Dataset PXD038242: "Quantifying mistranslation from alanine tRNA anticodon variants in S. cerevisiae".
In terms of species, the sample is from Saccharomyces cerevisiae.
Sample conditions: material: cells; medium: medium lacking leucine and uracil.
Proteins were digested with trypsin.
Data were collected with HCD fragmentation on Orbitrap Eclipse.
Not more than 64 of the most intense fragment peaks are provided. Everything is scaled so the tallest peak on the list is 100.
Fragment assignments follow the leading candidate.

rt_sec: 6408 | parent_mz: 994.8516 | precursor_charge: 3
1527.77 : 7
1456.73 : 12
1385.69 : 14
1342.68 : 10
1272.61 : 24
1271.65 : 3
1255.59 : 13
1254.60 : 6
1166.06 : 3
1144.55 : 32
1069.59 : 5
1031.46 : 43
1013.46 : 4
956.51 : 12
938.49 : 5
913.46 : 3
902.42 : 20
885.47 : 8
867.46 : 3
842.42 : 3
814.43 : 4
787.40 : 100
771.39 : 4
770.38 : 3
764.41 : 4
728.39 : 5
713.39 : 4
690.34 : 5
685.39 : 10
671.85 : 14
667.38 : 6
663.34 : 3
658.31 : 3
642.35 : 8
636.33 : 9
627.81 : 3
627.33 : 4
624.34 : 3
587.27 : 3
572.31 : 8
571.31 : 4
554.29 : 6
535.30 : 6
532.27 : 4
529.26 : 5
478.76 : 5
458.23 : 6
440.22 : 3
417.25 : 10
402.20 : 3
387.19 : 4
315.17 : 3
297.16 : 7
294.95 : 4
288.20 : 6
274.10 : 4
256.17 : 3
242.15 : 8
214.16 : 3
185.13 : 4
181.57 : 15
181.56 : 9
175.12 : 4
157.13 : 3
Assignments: 157.13 int(AL-CO), 175.12 y1, 185.13 int(AL), 214.16 int(LQ-CO), 242.15 int(LQ), 256.17 int(AAL), 274.10 int(SDA), 288.20 y2, 297.16 b3-H2O, 315.17 b3, 387.19 int(ALSD), 402.20 b4, 417.25 y3, 478.76 b9++, 532.27 y4, 535.30 b10++, 554.29 b5-H2O, 572.31 b5, 627.33 b12-H2O++, 636.33 b12++, 667.38 b6-H2O, 671.85 b13++, 685.39 b6, 690.34 y6, 728.39 b14++, 770.38 y7-NH3, 787.40 y7, 814.43 b7, 867.46 b8-H2O, 885.47 b8, 902.42 y8, 938.49 b9-H2O, 956.51 b9, 1013.46 y9-H2O, 1031.46 y9, 1069.59 b10, 1144.55 y10, 1255.59 y11-NH3, 1271.65 b12, 1272.61 y11, 1342.68 b13, 1385.69 y12, 1456.73 y13, 1527.77 y14
Proposed peptides:
1) GSK[+42.0106]SK[+42.0106]IEAALSDALAALQIEDPSADELR, probable, 85%
2) other, outside chance, 15%
Elemental formula: C127H212N34O48
Calculated monoisotopic mass: 2981.5193 Da
Error: +4.6 ppm
Share of listed intensity explained: 83%
Bonds covered: 23 of 27
Residues whose order the peaks leave open: G1-K3, S11-D12, S23-A24